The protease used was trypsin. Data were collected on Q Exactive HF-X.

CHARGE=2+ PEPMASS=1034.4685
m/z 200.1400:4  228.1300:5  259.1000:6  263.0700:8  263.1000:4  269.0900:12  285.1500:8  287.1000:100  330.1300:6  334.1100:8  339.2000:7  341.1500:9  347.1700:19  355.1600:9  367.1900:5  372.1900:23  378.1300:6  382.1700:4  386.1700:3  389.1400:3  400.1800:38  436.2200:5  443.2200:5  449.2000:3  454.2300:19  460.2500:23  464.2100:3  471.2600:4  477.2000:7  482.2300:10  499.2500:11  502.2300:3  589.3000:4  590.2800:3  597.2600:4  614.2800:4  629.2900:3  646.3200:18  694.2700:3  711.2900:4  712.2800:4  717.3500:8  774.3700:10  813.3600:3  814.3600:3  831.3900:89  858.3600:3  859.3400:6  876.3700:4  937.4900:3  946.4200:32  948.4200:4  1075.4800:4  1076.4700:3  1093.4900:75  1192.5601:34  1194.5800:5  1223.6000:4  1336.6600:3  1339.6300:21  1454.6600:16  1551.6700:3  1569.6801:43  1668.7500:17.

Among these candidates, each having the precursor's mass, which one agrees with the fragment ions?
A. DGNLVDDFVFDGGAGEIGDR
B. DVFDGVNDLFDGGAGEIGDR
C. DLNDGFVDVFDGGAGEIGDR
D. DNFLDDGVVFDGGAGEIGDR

A, sequence DGNLVDDFVFDGGAGEIGDR.

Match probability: 99%
Peak assignments: 287.1000 -> b3, 831.3900 -> y9, 1093.4900 -> y11, 1569.6801 -> y15, 400.1800 -> b4, 1192.5601 -> y12, 946.4200 -> y10, 372.1900 -> a4, 460.2500 -> y4, 1339.6300 -> y13, 347.1700 -> y3, 646.3200 -> y6, 1668.7500 -> y16, 1454.6600 -> y14, 269.0900 -> b3-H2O, 499.2500 -> b5, 482.2300 -> b5-NH3, 774.3700 -> y8, 717.3500 -> y7, 477.2000 -> int(VDDF), 378.1300 -> int(DDF), 259.1000 -> a3, 330.1300 -> int(VDD), 859.3400 -> b8-NH3, 443.2200 -> y4-NH3, 711.2900 -> b7-H2O, 712.2800 -> b7-NH3, 876.3700 -> b8, 589.3000 -> y5, 263.1000 -> int(DF), 382.1700 -> b4-H2O, 614.2800 -> b6, 597.2600 -> b6-NH3, 1075.4800 -> y11-H2O, 814.3600 -> y9-NH3, 1551.6700 -> y15-H2O, 1076.4700 -> y11-NH3, 858.3600 -> b8-H2O, 629.2900 -> y6-NH3